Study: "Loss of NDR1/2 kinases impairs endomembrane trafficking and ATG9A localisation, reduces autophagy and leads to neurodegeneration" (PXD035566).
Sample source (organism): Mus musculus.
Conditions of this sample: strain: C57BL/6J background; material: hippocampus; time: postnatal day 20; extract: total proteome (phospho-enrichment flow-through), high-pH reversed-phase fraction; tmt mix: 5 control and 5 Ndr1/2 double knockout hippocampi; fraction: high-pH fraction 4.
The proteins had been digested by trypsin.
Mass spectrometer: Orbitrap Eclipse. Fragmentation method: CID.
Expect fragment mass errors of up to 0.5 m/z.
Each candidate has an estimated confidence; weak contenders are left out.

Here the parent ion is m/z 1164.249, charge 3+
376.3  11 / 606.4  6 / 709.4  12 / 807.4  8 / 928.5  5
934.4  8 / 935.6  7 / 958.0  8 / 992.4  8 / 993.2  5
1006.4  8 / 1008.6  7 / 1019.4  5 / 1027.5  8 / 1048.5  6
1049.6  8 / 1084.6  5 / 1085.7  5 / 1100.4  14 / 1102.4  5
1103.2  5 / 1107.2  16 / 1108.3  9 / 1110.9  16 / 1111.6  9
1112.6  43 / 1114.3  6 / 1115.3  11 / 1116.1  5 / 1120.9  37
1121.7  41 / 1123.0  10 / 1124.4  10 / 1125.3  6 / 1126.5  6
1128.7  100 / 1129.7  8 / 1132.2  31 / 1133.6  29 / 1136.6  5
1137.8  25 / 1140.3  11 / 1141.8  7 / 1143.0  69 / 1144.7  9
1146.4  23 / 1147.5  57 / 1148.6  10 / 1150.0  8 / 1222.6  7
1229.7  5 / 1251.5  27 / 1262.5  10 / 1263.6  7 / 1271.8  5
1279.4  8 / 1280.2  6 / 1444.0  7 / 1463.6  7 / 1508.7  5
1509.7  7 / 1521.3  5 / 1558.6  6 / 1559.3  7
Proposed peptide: [TMT6plex]-GADINYANVDGLTALHQAC[Carbamidomethyl]IDDNVDMVK[TMT6plex], probability 90%
PTMs: a TMT 6/10/11-plex tag on the N-terminus, carbamidomethylation on C19 and a TMT 6/10/11-plex tag on K28 | Formula: C143[13C]8H242N38[15N]2O50S2 | Monoisotopic mass: 3489.7274 Da | Intensity explained: 20% | Bond coverage: 9 of 27 | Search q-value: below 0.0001 | Precursor neutral mass: 3489.725 Da | Order not shown by the fragments: G1-D3, I4-N8, G11-Q17, C19-D21, D22-D25, M26-V27
Interpreted peaks: 376.3 is y1 | 606.4 is y3 | 992.4 is b17^2 | 1027.5 is b18^2 | 1048.5 is b8 | 1049.6 is y7 | 1115.3 is y18^2 | 1146.4 is y8-H2O | 1147.5 is b9 | 1148.6 is b9 13C | 1262.5 is b10 | 1263.6 is b10 13C | 1509.7 is y25^2